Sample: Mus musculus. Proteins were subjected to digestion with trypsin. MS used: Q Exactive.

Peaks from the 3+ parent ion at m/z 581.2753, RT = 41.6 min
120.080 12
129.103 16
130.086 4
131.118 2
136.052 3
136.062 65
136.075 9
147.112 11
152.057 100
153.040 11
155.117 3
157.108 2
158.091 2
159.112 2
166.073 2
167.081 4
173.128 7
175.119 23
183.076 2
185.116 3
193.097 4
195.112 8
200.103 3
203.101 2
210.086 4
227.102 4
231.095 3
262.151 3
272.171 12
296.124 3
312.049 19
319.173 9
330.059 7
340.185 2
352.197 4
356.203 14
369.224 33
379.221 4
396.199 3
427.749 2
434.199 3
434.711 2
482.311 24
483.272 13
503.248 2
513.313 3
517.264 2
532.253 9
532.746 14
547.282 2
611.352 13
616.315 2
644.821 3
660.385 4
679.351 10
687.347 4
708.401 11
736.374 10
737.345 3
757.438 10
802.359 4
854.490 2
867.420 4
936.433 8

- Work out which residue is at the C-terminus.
  Arginine, i.e. R.

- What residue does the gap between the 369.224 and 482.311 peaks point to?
  It works out to 113.087, which fits leucine or isoleucine (L/I) (residue mass 113.084).

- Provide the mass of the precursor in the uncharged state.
  Multiplying (m/z − 1.00728) by 3 gives a neutral mass of 1740.804 Da.

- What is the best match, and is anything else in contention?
  AQRPPEGMS(ph)PELPPR (confidence 99%)

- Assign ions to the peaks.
  y(1)+	175.119
y(2)+	272.171
y(3)+	369.224
y(3)++	185.116
y(4)+	482.311
y(5)+	611.352
y(6)+	708.401
b(2)+	200.103
b(3)+	356.203
b(6)+	679.351
b(6)++	340.185
b(7)+	736.374
b(8)+	867.420
y(1)-H2O+	157.108
y(1)-NH3+	158.091
y(3)-NH3+	352.197
y(12)-H3PO4++	644.821
b(2)-NH3+	183.076
b(9)-H3PO4+	936.433